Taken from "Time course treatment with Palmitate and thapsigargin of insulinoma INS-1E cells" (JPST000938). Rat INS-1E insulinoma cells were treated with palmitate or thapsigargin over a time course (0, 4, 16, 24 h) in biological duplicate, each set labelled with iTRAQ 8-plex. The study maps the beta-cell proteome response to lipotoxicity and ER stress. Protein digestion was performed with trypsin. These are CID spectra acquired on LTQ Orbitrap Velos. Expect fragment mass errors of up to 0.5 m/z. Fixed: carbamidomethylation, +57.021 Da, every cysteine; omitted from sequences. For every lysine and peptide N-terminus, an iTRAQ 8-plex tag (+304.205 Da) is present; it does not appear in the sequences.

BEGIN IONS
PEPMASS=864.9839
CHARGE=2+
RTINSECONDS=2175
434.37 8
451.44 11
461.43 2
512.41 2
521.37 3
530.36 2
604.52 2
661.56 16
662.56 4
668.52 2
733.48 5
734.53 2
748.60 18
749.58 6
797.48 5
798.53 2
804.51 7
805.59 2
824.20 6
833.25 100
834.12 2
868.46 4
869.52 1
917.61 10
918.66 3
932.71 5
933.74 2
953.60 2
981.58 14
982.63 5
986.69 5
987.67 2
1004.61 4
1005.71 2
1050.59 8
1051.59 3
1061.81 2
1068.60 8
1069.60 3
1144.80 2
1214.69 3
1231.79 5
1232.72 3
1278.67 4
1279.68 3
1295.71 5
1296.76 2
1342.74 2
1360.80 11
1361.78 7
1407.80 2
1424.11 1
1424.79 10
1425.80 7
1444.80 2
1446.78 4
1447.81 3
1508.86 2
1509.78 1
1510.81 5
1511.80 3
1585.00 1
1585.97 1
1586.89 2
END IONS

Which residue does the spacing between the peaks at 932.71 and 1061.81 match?
A gap of 129.10 fits glutamate (E), residue mass 129.04.

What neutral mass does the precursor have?
1727.953 Da = 2 × (m/z − 1.00728).

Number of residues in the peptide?
10 residues in total.

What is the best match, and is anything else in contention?
1) ESM[Oxidation]EAISPLK - 0.99

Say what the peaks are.
451.44 y1; 521.37 b2; 661.56 y3; 662.56 y3 M+1; 748.60 y4; 749.58 y4 M+1; 797.48 b4; 798.53 b4 M+1; 868.46 b5; 869.52 b5 M+1; 932.71 y6; 933.74 y6 M+1; 953.60 a6; 981.58 b6; 982.63 b6 M+1; 1050.59 b7-H2O; 1061.81 y7; 1068.60 b7; 1069.60 b7 M+1; 1278.67 b9; 1279.68 b9 M+1; 1295.71 y9; 1296.76 y9 M+1

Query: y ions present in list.
y1, y3, y4, y6, y7 and y9.